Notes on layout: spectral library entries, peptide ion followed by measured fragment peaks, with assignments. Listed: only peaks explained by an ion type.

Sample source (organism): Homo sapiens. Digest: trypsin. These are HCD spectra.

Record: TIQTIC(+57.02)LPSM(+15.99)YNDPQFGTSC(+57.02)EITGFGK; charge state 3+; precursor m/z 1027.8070
```text
120.081 44 imm. F
129.102 26 y1-H2O+
133.043 25 imm. C(cam)
136.076 51 imm. Y
147.113 17 y1+
186.124 17 y2-H2O+
187.143 65 a2+
204.134 81 y2+
212.104 43 int(QT-H2O)
215.140 34 b2+
226.118 46 int(PQ)
230.114 31 int(QT)
246.127 18 int(IC(+57.02)-CO)
274.123 18 int(IC(+57.02))
314.119 15 int(PSM(+15.99)-H2O)
325.188 31 b3-H2O+
332.129 20 int(PSM(+15.99))
343.198 46 b3+
351.204 25 y3+
357.158 19 int(TIC(+57.02)-H2O)
375.170 14 int(TIC(+57.02))
408.223 64 y4+
426.233 62 b4-H2O+
444.244 25 b4+
509.273 75 y5+
539.317 24 b5-H2O+
622.354 26 y6+
699.356 17 b6-H2O+
700.343 18 b6-NH3+
724.256 100 int(PSM(+15.99)YND)
764.863 32 y14++
812.440 15 b7-H2O+
911.426 23 y8+
998.461 29 y9+
1099.507 29 y10+
1138.517 16 y11-H2O+
1156.533 84 y11+
1303.605 64 y12+
1511.709 12 y14-NH3+
1528.705 65 y14+
```
Match probability: 0.99

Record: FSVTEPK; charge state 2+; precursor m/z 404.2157
```text
120.081 100 imm. F
129.102 7 y1-H2O+
130.086 2 y1-NH3+
147.113 7 y1+
159.112 4 int(SV-CO)
187.108 3 int(SV)
207.113 19 a2+
213.086 2 int(TE-H2O)
217.097 1 b2-H2O+
226.154 6 y2-H2O+
231.098 4 int(TE)
235.108 5 b2+
244.165 43 y2+
270.145 3 int(SVT-H2O)
288.155 1 int(SVT)
355.198 7 y3-H2O+
474.254 7 y4+
573.325 8 y5+
642.344 2 y6-H2O+
660.355 16 y6+
```
Match probability: 0.99